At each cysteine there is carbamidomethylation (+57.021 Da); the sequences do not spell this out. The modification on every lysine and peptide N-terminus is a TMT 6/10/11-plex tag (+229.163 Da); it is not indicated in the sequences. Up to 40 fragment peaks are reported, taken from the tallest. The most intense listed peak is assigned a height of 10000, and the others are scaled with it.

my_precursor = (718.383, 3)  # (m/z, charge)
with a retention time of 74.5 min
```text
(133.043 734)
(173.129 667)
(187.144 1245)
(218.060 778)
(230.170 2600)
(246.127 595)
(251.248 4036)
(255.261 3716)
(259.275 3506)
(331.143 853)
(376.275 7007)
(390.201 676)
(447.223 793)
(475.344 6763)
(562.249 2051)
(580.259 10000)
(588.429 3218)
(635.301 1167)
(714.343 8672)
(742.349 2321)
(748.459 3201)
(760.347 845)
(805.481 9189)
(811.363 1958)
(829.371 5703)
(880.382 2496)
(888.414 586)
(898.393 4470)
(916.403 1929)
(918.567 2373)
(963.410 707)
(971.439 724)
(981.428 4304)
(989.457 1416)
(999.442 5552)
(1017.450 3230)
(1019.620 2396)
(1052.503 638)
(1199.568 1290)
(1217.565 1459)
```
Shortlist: {"CGDTPSSTVTLGCLVK": "very strong, 98%"}
PTMs: only the fixed ones
Matched intensity: 48%
Backbone bonds with an ion: 11 of 15
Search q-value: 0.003
Cleavage: one end was not made by the enzyme
Stretches of unproven order: T4-P5, S6-V9
Fragment matches:
```text
(133.043 734) = imm C(cam)
(173.129 667) = ?
(187.144 1245) = ?
(218.060 778) = GC internal
(230.170 2600) = cleaved tag
(246.127 595) = ?
(251.248 4036) = ?
(255.261 3716) = ?
(259.275 3506) = ?
(331.143 853) = LGC internal
(376.275 7007) = y1
(390.201 676) = b1
(447.223 793) = b2
(475.344 6763) = y2
(562.249 2051) = b3
(580.259 10000) = ?
(588.429 3218) = y3
(635.301 1167) = ?
(714.343 8672) = ?
(742.349 2321) = ?
(748.459 3201) = y4
(760.347 845) = b5
(805.481 9189) = y5
(811.363 1958) = ?
(829.371 5703) = b6-18
(880.382 2496) = ?
(888.414 586) = ?
(898.393 4470) = ?
(916.403 1929) = b7-18
(918.567 2373) = y6
(963.410 707) = ?
(971.439 724) = ?
(981.428 4304) = ?
(989.457 1416) = ?
(999.442 5552) = ?
(1017.450 3230) = b8-18
(1019.620 2396) = y7
(1052.503 638) = ?
(1199.568 1290) = ?
(1217.565 1459) = b10-18
```

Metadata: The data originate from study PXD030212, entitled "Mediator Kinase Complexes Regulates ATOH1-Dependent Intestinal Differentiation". The specimen is from Mus musculus. Sample details: material: small intestinal organoids. Proteolysis was carried out with trypsin. MS instrument: Orbitrap Exploris 480.